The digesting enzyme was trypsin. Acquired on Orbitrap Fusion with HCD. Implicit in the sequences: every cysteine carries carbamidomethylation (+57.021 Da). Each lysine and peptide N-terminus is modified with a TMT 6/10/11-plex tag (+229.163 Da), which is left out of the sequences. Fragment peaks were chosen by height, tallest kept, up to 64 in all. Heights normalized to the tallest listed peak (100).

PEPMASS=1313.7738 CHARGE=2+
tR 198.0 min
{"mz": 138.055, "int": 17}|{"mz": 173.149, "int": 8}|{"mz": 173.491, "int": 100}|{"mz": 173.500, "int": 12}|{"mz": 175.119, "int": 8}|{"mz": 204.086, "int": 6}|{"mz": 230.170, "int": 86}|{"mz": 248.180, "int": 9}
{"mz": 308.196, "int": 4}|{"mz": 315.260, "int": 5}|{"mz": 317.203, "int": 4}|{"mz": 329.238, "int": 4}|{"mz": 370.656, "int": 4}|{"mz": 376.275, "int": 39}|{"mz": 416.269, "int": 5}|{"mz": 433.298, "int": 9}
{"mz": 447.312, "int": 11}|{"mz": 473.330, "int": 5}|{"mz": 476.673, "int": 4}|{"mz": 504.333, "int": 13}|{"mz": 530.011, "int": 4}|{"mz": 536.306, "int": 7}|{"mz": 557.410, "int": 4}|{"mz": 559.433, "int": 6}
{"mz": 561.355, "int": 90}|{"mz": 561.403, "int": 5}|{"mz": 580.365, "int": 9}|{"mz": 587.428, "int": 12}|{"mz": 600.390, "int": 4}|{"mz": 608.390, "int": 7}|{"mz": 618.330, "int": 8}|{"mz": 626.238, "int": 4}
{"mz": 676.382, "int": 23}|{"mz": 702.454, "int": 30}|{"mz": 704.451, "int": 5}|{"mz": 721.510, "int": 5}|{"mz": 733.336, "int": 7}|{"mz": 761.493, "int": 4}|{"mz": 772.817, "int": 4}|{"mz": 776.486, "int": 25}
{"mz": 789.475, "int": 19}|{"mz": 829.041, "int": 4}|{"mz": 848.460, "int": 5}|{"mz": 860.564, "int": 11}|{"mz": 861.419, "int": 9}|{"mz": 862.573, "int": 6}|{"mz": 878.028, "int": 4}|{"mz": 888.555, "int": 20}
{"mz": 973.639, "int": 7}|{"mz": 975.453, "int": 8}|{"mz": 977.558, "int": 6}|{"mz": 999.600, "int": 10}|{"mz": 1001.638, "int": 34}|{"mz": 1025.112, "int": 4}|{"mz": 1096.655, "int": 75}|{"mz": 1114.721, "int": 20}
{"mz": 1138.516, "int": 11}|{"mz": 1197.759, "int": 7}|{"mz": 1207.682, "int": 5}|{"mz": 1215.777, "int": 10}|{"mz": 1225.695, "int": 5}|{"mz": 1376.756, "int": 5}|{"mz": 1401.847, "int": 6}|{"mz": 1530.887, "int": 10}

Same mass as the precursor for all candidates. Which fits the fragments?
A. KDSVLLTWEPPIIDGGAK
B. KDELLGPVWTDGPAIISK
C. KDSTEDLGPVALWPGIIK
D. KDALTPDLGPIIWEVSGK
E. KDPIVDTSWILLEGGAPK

Answer: A
For the b and y ions, the match counts are 16 for A, 3 for B, 4 for C, 4 for D and 4 for E.

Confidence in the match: high
Interpreted peaks: 376.275 -> y1; 447.312 -> y2; 504.333 -> y3; 561.355 -> y4; 676.382 -> y5; 999.600 -> y8; 1096.655 -> y9; 1225.695 -> y10; 587.428 -> b1; 702.454 -> b2; 888.555 -> b4; 1001.638 -> b5; 1114.721 -> b6; 1215.777 -> b7; 1401.847 -> b8; 1530.887 -> b9; 1207.682 -> y10-H2O; 1197.759 -> b7-H2O; 559.433 -> a1; 761.493 -> a3; 860.564 -> a4; 973.639 -> a5; 308.196 -> internal PPI; 536.306 -> internal PPIID; 230.170 -> whole tag